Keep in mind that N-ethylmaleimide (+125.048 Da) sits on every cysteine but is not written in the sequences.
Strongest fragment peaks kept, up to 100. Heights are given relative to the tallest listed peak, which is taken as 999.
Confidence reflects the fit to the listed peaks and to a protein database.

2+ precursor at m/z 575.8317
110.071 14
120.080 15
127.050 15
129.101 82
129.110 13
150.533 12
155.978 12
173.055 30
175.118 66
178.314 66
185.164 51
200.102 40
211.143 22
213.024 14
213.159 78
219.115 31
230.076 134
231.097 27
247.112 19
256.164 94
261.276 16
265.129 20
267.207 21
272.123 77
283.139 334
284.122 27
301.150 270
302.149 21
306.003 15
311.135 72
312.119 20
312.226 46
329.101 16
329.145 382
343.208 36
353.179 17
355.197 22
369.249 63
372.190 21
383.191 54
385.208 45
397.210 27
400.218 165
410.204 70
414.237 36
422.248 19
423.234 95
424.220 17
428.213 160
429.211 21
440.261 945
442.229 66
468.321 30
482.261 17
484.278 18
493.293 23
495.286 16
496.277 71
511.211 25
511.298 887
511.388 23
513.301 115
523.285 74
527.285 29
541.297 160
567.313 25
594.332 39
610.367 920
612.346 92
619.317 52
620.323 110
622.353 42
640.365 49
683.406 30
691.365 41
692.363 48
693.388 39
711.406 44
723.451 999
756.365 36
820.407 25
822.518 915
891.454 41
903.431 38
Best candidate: GDGVVLVAPPAR
Est. probability: 0.99
Mods: none | Calculated mass: 1149.6506 Da | Precursor mass error: -1.5 ppm | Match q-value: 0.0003 | Organism: Rhodotorula toruloides | Neutral mass: 1149.649 Da
Marked peaks: 723.451 y7 | 440.261 y4 | 610.367 y6 | 822.518 y8 | 511.298 y5 | 329.145 b4 | 301.150 a4 | 400.218 a5 | 541.297 b6 | 428.213 b5 | 230.076 b3 | 513.301 a6 | 423.234 y4-NH3 | 256.164 int(GVV) | 213.159 int(VL) | 272.123 int(DGV) | 523.285 b6-H2O | 311.135 b4-H2O | 410.204 b5-H2O | 175.118 y1 | 369.249 int(GVVL) | 185.164 int(VL-CO) | 640.365 b7 | 312.226 int(VVL) | 711.406 b8 | 622.353 b7-H2O | 693.388 b8-H2O | 343.208 y3 | 173.055 b2 | 683.406 a8 | 567.313 prec-NH3^2 | 422.248 y4-H2O

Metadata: Organisms in this study: Yarrowia lipolytica and Rhodotorula toruloides. Recorded for this sample: strain: IFO0880; material: cells; method: label-free data-dependent acquisition, Orbitrap Fusion Lumos. The digest was prepared with trypsin. Fragmentation was carried out by HCD.